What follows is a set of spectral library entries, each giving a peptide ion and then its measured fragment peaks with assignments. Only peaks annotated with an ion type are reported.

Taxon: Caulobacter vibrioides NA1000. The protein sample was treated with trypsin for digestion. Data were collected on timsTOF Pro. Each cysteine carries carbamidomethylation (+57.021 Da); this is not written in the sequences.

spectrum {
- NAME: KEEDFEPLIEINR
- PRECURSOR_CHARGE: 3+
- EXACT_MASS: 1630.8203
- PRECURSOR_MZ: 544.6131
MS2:
pic 402.245 / 9 y(3);
pic 438.196 / 10 b(7)²⁺;
pic 531.293 / 37 y(4);
pic 644.373 / 100 y(5);
pic 649.286 / 32 b(5);
pic 678.847 / 7 y(11)-H2O²⁺;
pic 750.333 / 7 a(6);
pic 757.451 / 6 y(6);
pic 761.317 / 12 b(6)-NH3;
pic 778.328 / 62 b(6);
pic 854.525 / 10 y(7);
pic 988.478 / 9 b(8)
}
Match probability: 99%

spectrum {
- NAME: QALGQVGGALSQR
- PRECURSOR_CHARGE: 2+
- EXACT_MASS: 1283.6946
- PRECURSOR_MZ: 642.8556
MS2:
pic 228.136 / 3 int(QV);
pic 295.177 / 8 b(3)-H2O;
pic 296.158 / 13 b(3)-NH3;
pic 299.170 / 4 int(LGQ);
pic 303.176 / 5 y(2);
pic 313.187 / 18 b(3);
pic 352.192 / 3 b(4)-H2O;
pic 370.209 / 15 b(4);
pic 390.206 / 13 y(3);
pic 478.253 / 8 y(10)-NH3²⁺;
pic 480.258 / 5 b(5)-H2O;
pic 481.239 / 17 b(5)-NH3;
pic 498.262 / 4 b(5);
pic 503.292 / 4 y(4);
pic 543.310 / 4 y(11)²⁺;
pic 569.339 / 3 a(6);
pic 579.328 / 5 b(6)-H2O;
pic 580.311 / 6 b(6)-NH3;
pic 597.344 / 3 b(6);
pic 631.351 / 13 y(6);
pic 637.331 / 4 b(7)-NH3;
pic 688.375 / 100 y(7);
pic 787.443 / 57 y(8);
pic 898.488 / 5 y(9)-NH3;
pic 915.499 / 8 y(9);
pic 972.520 / 30 y(10);
pic 1067.579 / 22 y(11)-H2O;
pic 1085.618 / 7 y(11);
pic 1156.631 / 3 y(12);
pic 1284.709 / 9 prec
}
Match probability: 99%

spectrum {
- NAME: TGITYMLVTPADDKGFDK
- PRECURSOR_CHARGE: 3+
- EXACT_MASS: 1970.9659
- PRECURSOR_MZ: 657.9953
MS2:
pic 237.122 / 6 int(TY-CO);
pic 265.118 / 9 int(TY);
pic 272.159 / 11 b(3);
pic 295.112 / 6 int(YM);
pic 355.197 / 7 b(4)-H2O;
pic 373.210 / 13 b(4);
pic 396.159 / 17 int(TYM);
pic 408.197 / 12 int(YML);
pic 445.249 / 4 int(MLVT);
pic 466.230 / 11 y(4);
pic 509.244 / 11 int(ITYM);
pic 518.261 / 9 b(5)-H2O;
pic 527.248 / 4 int(PADDK);
pic 536.275 / 5 b(5);
pic 594.328 / 7 y(5);
pic 596.798 / 8 y(11)²⁺;
pic 649.300 / 9 b(6)-H2O;
pic 667.313 / 6 b(6);
pic 691.346 / 5 y(6)-H2O;
pic 709.352 / 13 y(6);
pic 762.386 / 7 b(7)-H2O;
pic 780.403 / 4 b(7);
pic 824.375 / 8 y(7);
pic 861.455 / 4 b(8)-H2O;
pic 879.469 / 7 b(8);
pic 895.421 / 13 y(8);
pic 992.470 / 100 y(9);
pic 1093.518 / 65 y(10);
pic 1174.575 / 4 y(11)-H2O;
pic 1192.593 / 16 y(11);
pic 1305.671 / 26 y(12);
pic 1436.712 / 29 y(13);
pic 1599.776 / 26 y(14);
pic 1682.807 / 4 y(15)-H2O;
pic 1700.821 / 54 y(15);
pic 1813.901 / 7 y(16)
}
Match probability: 99%

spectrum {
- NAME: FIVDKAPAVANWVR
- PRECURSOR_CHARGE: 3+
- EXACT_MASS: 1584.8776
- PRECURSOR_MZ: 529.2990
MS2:
pic 414.233 / 40 int(VDKA);
pic 556.331 / 9 y(10)²⁺;
pic 574.313 / 65 y(4);
pic 586.320 / 13 b(5)-NH3;
pic 613.836 / 8 y(11)²⁺;
pic 645.350 / 60 y(5);
pic 674.393 / 20 b(6);
pic 744.418 / 14 y(6);
pic 815.457 / 13 y(7);
pic 842.480 / 21 b(8);
pic 912.507 / 100 y(8);
pic 983.542 / 35 y(9);
pic 1325.745 / 22 y(12)
}
Match probability: 99%

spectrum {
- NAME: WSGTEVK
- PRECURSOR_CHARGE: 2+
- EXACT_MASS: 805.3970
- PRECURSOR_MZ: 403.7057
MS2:
pic 228.098 / 24 int(SGT-H2O);
pic 246.107 / 8 int(SGT);
pic 246.180 / 40 y(2);
pic 270.107 / 6 int(GTE-H2O);
pic 288.119 / 10 int(GTE);
pic 357.212 / 49 y(3)-H2O;
pic 375.151 / 25 int(SGTE);
pic 375.228 / 5 y(3);
pic 476.268 / 7 y(4);
pic 533.291 / 34 y(5);
pic 602.314 / 18 y(6)-H2O;
pic 620.327 / 100 y(6)
}
Match probability: 99%